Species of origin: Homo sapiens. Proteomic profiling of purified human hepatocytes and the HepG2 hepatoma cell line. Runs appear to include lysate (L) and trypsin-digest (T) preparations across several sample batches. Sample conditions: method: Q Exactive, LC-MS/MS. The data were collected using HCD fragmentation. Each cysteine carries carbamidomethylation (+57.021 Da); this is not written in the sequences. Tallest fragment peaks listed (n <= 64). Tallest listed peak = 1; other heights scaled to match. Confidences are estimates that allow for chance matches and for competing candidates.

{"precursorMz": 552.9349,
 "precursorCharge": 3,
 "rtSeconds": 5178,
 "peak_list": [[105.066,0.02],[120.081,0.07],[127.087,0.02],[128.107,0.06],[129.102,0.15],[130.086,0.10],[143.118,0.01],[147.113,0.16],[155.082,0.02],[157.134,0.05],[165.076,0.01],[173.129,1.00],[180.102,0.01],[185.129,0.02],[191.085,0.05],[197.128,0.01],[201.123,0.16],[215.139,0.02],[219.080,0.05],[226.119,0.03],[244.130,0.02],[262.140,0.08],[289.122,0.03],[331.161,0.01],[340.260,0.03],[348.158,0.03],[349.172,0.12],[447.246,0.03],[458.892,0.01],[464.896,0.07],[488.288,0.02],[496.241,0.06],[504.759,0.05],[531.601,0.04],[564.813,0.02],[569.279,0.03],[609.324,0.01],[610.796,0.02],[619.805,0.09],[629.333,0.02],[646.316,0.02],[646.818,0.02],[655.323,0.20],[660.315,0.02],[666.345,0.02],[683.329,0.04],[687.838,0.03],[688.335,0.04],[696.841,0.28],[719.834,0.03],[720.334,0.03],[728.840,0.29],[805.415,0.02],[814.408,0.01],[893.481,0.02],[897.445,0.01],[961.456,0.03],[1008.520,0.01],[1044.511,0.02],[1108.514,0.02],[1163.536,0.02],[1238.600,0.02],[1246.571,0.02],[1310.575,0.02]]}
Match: SIM(ox)ATEDRQLFSDK
Estimated confidence: very high
Elemental formula: C69H113N19O26S
Monoisotopic mass: 1655.7825 Da
Bond coverage: 11 of 13
Taxon: Homo sapiens
Fragment assignments: 120.08 is Imm-F; 129.10 is y1-H2O; 130.09 is y1-NH3; 147.11 is y1; 173.13 is a2; 191.09 is int M(ox)A-CO; 201.12 is b2; 219.08 is int M(ox)A; 244.13 is y2-H2O; 262.14 is y2; 331.16 is y3-H2O; 348.16 is b3; 349.17 is y3; 447.25 is y7^2; 496.24 is y4; 504.76 is y8^2; 531.60 is precursor-CH4SO^3; 569.28 is y9^2; 609.32 is y5; 610.80 is y10-H2O^2; 619.81 is y10^2; 655.32 is y11^2; 696.84 is y12-CH4SO^2; 719.83 is y12-H2O^2; 720.33 is y12-H2O^2 isotope; 728.84 is y12^2; 893.48 is y7; 1008.52 is y8; 1238.60 is y10